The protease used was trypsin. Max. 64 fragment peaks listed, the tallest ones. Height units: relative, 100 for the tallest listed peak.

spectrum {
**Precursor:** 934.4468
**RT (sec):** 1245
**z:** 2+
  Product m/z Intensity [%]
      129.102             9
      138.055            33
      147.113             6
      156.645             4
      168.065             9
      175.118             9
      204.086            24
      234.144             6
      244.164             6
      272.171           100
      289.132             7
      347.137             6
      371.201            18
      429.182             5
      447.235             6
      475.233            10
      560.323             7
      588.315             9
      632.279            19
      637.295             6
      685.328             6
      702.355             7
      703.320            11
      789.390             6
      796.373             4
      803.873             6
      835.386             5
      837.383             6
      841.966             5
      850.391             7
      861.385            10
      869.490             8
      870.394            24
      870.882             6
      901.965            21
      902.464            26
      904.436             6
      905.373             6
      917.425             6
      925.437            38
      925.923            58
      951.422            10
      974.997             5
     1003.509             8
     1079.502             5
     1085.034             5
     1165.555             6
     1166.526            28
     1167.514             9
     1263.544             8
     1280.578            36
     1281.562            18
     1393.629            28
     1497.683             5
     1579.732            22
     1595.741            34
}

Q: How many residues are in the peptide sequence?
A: Number of residues: 16.

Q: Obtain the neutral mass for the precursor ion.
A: Neutral mass: 1866.879 Da; formula: (m/z − 1.00728) × 2.

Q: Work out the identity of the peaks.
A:
| m/z | ion |
|---|---|
| 147.113 | y1 |
| 234.144 | y2 |
| 371.201 | y3 |
| 632.279 | y5 |
| 703.320 | y6 |
| 850.391 | y7 |
| 951.422 | y8 |
| 1079.502 | y9 |
| 1166.526 | y10 |
| 1280.578 | y11 |
| 1393.629 | y12 |
| 1579.732 | y14 |
| 870.394 | y15^2 |
| 289.132 | b2 |
| 475.233 | b4 |
| 588.315 | b5 |
| 702.355 | b6 |
| 789.390 | b7 |
| 1165.555 | b10 |
| 1497.683 | b13 |
| 861.385 | b15^2 |
| 129.102 | y1-H2O |
| 1263.544 | y11-NH3 |
| 685.328 | b6-NH3 |
| 447.235 | a4 |
| 560.323 | a5 |
| 925.437 | precursor-H2O^2 |
| 925.923 | precursor-NH3^2 |
| 347.137 | int(C[+57.0215]SV) |

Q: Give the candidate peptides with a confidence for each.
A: KC[+57.0215]SVINSQTFATC[+57.0215]HSK [near certain]

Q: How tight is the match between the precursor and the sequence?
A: m/z calculated: 934.4431. Resulting error: +4.0 ppm.

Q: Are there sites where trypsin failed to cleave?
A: 1: after K1.

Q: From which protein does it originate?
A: Mucin-6 (MUC6, Q6W4X9, Homo sapiens), residues 1060 to 1075.